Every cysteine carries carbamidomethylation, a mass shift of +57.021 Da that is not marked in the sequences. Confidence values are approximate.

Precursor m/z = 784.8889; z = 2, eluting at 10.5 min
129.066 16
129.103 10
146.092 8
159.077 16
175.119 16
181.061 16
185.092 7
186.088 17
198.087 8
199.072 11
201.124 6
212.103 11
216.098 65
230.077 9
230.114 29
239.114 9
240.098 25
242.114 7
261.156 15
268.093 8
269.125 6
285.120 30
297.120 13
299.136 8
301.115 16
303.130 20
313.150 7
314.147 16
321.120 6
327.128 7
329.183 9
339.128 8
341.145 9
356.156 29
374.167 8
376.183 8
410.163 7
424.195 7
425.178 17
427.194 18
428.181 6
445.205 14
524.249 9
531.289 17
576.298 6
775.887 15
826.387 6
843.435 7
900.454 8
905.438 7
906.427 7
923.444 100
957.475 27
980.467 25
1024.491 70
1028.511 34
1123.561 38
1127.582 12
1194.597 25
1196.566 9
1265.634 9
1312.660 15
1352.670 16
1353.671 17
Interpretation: QQGQVAGGPSQPTGTR (high, 99%)
Mods: none | Elemental formula: C63H105N23O24 | Calculated monoisotopic mass: 1567.7703 Da | Explained intensity: 28% | Backbone bonds with an ion: 9 of 15 | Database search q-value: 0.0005 | Neutral mass: 1567.763 Da
Ion assignments:
- y1, 175.119
- internal AGG, 186.088
- internal GGP, 212.103
- b2-H2O, 239.114
- b2-NH3, 240.098
- internal GPS, 242.114
- b3-NH3, 297.120
- internal GGPS, 299.136
- internal PSQ, 313.150
- b3, 314.147
- b4-H2O, 424.195
- b4-NH3, 425.178
- b5-NH3, 524.249
- y5, 531.289
- precursor-H2O²⁺, 775.887
- y8, 843.435
- y9, 900.454
- y10, 957.475
- y11, 1028.511
- y12, 1127.582
- y14, 1312.660
Further peaks fit a co-eluting peptide: SQSAAVTPSSTTSSTR (2+), giving b2 216.098, b3 303.130, b4 374.167, b5 445.205, y8 826.387, y9 923.444, y10 1024.491, y11 1123.561, y12 1194.597, y13 1265.634, y14 1352.670

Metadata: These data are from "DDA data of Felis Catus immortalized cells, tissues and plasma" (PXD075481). Organism of origin: Felis catus. Conditions of this sample: material: brain tissue; health: healthy. Protease used: trypsin. The fragmentation method was HCD, and the measurements were made on Q Exactive HF.